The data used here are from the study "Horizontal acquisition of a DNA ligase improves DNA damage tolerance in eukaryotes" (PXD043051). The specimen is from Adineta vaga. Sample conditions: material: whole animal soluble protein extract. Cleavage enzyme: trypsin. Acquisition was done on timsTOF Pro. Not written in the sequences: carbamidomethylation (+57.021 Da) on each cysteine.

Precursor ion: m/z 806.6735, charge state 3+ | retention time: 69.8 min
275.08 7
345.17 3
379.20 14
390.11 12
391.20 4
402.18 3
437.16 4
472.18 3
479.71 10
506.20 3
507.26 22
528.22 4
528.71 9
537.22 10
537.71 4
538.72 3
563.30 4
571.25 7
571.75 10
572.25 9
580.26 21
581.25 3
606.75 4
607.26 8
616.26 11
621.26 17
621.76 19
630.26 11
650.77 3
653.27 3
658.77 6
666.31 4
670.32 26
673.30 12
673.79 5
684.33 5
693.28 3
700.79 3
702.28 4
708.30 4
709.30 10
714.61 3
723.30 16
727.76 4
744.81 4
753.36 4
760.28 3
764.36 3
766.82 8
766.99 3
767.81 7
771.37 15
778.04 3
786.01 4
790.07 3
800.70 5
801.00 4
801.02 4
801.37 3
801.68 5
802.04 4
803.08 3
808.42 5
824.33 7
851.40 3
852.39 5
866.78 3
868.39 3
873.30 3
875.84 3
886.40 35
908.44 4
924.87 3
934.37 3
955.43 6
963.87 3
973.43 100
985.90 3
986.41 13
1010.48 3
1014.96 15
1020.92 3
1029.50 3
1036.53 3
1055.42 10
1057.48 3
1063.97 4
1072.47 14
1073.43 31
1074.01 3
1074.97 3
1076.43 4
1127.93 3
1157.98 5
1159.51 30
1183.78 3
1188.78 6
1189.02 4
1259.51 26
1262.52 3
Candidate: NCDPDRDLSWWSDTYGATMK, secure, 99%
Calculated monoisotopic mass: 2417.0052 Da
Precursor error: -2.7 ppm
Explained peaks: y9 at 973.43, y8 at 886.40, b9 at 1073.43, y10 at 1159.51, b10 at 1259.51, y6 at 670.32, y5 at 507.26, y10(2+) at 580.26, b10-17(2+) at 621.76, b10-18(2+) at 621.26, b11(2+) at 723.30, y7 at 771.37, y17(2+) at 1014.96, y18(2+) at 1072.47, y3 at 379.20, b8 at 986.41, b3 at 390.11, y11(2+) at 673.30, b10(2+) at 630.26, y10-17(2+) at 571.75, b9(2+) at 537.22, b9-18 at 1055.42, b9-17(2+) at 528.71, b12(2+) at 766.82, y10-18(2+) at 571.25, b2 at 275.08, b13(2+) at 824.33, y9-18 at 955.43, int. PDRDLS at 684.33, p-17(3+) at 801.00, b7(2+) at 437.16, y18-17(2+) at 1063.97, y12-17(2+) at 708.30, b9-18(2+) at 528.22, y7-18 at 753.36, y13-18(2+) at 764.36, y8-18 at 868.39, b19-17(2+) at 1127.93